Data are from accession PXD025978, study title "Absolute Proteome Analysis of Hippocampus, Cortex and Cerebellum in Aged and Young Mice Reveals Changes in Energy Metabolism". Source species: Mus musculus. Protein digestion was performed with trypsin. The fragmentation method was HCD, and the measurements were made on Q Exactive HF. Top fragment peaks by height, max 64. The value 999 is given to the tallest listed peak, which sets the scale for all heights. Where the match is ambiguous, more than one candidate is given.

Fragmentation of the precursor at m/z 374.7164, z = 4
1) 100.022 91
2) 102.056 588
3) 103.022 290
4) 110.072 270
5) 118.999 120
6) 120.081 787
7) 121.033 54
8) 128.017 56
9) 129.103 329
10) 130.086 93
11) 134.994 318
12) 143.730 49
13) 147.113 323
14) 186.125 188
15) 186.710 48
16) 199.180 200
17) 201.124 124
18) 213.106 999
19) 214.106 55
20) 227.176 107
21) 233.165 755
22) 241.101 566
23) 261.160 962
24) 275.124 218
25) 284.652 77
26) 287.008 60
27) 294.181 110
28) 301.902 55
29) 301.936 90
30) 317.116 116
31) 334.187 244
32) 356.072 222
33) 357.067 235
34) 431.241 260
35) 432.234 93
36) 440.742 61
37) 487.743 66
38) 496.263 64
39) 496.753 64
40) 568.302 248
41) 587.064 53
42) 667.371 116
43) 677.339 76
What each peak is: 261.160 (b2), 120.081 (immonium F), 233.165 (a2), 102.056 (immonium E), 129.103 (y1-H2O), 147.113 (y1), 110.072 (immonium H), 431.241 (y3), 568.302 (y4), 334.187 (y5 2+), 275.124 (int(HH)), 199.180 (int(LL-CO)), 667.371 (y5), 294.181 (y2), 227.176 (int(LL)), 130.086 (y1-NH3), 432.234 (y7-NH3 2+), 284.652 (y4 2+), 496.753 (y8-NH3 2+), 496.263 (y8-H2O 2+), 440.742 (y7 2+)
Candidate peptides:
1. FLLLENVVHHFK, very high
Mass error: +1.2 ppm
Matched intensity: 60%
Protein's organism: Mus musculus
Measured neutral mass: 1494.836 Da